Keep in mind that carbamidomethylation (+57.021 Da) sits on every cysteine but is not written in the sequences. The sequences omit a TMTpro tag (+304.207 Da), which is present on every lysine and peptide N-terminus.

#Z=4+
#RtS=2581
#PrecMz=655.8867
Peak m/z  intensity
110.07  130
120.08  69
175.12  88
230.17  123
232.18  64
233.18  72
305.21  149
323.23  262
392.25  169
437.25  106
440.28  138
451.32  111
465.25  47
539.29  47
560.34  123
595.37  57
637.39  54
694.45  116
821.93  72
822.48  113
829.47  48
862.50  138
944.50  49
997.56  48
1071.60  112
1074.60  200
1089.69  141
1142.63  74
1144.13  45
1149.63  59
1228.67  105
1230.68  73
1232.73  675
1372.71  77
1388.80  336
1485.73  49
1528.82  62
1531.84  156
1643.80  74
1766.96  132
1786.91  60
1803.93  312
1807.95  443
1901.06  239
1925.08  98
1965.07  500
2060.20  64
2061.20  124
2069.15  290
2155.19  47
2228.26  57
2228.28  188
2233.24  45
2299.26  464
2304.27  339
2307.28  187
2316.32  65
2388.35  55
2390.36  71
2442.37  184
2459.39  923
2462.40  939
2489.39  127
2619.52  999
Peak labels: 451.32 -> y(1) +K, 595.37 -> y(3) +SG, 694.45 -> y(4) +V, 1232.73 -> y(9), 1531.84 -> y(12) +PSD, 2061.20 -> y(14) +PK, 392.25 -> b(1) +S, 560.34 -> b(3) +PA, 1089.69 -> b(5) +PK, 637.39 -> b(7)^2+ +PS, 1388.80 -> b(8) +D, 305.21 -> cleaved tag
Candidate sequences:
1) SPAPKPSDLRPGDVSGK 0.99
PTMs: only the fixed ones
Chemical formula: C97[13C]21H197N25[15N]6O34
Monoisotopic mass: 2619.5166 Da
Intensity explained: 19%
Bond coverage: 8 of 16
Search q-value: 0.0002
From protein: Non-muscle caldesmon (Cald1, Q62736)
Species: Rattus norvegicus
Neutral mass: 2619.518 Da
Order not fixed by the main ion series: P2-A3, P4-K5, P6-S7, L9-D13, S15-G16

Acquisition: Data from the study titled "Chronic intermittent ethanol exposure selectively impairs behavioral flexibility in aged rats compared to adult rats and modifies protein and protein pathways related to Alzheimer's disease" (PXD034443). Sample from Rattus norvegicus. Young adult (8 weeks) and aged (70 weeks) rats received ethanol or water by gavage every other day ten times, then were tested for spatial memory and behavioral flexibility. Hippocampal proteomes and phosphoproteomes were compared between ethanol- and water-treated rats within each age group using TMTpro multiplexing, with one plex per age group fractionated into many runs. Recorded for this sample: material: hippocampus; time: aged (70 weeks old at start); tmt mix: ethanol gavage and water gavage rats; fraction: 9. Digestion: trypsin. The instrument in this experiment was Q Exactive HF.